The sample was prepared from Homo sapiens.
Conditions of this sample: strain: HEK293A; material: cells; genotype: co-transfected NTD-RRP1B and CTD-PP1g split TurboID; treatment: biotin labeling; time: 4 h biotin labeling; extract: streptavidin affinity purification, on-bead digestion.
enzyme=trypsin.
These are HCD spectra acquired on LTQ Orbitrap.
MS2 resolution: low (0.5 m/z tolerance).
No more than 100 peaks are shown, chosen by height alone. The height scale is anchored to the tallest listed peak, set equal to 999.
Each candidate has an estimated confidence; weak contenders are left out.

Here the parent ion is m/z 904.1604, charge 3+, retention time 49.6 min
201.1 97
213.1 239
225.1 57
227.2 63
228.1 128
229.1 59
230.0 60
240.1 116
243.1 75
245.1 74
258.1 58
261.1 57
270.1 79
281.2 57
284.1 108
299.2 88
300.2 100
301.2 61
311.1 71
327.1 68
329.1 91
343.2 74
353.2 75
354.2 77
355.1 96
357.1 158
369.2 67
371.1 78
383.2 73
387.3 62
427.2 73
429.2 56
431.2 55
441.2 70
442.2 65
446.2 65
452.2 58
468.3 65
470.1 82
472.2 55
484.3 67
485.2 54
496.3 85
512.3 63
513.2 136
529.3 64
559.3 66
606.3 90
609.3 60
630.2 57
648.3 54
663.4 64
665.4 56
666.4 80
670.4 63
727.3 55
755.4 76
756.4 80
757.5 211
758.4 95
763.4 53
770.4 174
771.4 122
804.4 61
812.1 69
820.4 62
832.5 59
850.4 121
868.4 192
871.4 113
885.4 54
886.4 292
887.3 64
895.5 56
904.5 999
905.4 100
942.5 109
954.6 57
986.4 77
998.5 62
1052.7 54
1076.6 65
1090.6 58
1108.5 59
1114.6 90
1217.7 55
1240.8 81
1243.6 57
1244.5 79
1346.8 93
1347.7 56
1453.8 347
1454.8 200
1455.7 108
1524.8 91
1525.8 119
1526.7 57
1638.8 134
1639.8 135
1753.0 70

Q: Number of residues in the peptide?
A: The peptide has 25 residues.

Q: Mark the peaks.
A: 213.1: b2 | 227.2: y3++ | 383.2: b4 | 496.3: b5 | 606.3: y5-NH3 | 727.3: y12++ | 763.4: y13++ | 770.4: y6 | 820.4: y14++ | 885.4: y7 | 986.4: y8 | 1108.5: y20++ | 1114.6: y9 | 1243.6: y10 | 1453.8: y12 | 1454.8: y12 isotope | 1524.8: y13 | 1638.8: y14 | 1639.8: y14 isotope

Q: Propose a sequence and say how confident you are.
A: {"LVLGLSFSAALNAPIEKTDFGIFRM": "99%"}

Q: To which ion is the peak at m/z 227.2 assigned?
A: m/z 227.2 is assigned as y3++, that is, the last 3 residues (FRM), charge 2+.

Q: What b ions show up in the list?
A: b2, b4 and b5.

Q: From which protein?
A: Methylcrotonoyl-CoA carboxylase beta chain, mitochondrial (MCCC2, Q9HCC0), residues 539 to 563.

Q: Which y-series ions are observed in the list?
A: y3, y6, y7, y8, y9, y10, y12, y13, y14 and y20.